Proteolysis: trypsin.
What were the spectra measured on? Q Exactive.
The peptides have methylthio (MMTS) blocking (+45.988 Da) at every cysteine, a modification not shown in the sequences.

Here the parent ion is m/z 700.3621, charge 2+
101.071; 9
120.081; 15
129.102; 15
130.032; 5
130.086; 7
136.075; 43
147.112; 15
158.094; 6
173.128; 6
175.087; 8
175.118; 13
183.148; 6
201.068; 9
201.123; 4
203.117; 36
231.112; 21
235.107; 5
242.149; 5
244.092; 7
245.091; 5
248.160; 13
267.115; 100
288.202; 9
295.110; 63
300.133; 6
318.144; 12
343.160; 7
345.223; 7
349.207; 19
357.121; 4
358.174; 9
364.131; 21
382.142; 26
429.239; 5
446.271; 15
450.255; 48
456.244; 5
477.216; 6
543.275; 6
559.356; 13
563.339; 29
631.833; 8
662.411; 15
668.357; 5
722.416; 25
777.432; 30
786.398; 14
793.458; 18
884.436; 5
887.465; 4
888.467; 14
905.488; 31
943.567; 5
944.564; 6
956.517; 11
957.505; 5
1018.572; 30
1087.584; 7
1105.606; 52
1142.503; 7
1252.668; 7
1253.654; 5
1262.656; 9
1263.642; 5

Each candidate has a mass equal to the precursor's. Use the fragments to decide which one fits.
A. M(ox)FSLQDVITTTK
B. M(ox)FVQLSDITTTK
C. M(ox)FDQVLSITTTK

A
Matched b and y ion counts: 13 for A, 8 for B and 8 for C.

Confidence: very high
Marked peaks: 267.115 is a2 | 295.110 is b2 | 1105.606 is y10 | 450.255 is y4 | 905.488 is y8 | 777.432 is y7 | 1018.572 is y9 | 563.339 is y5 | 382.142 is b3 | 231.112 is b2-CH4SO | 364.131 is b3-H2O | 349.207 is y3 | 662.411 is y6 | 120.081 is imm. F | 129.102 is y1-H2O | 147.112 is y1 | 888.467 is y8-NH3 | 248.160 is y2 | 318.144 is b3-CH4SO | 101.071 is imm. Q | 130.086 is y1-NH3 | 1252.668 is y11 | 244.092 is int(QD) | 343.160 is int(QDV) | 477.216 is b4-H2O | 173.128 is int(SL-CO) | 456.244 is int(LQDV) | 668.357 is precursor-CH4SO++ | 235.107 is int(FS) | 242.149 is int(LQ) | 201.123 is int(SL)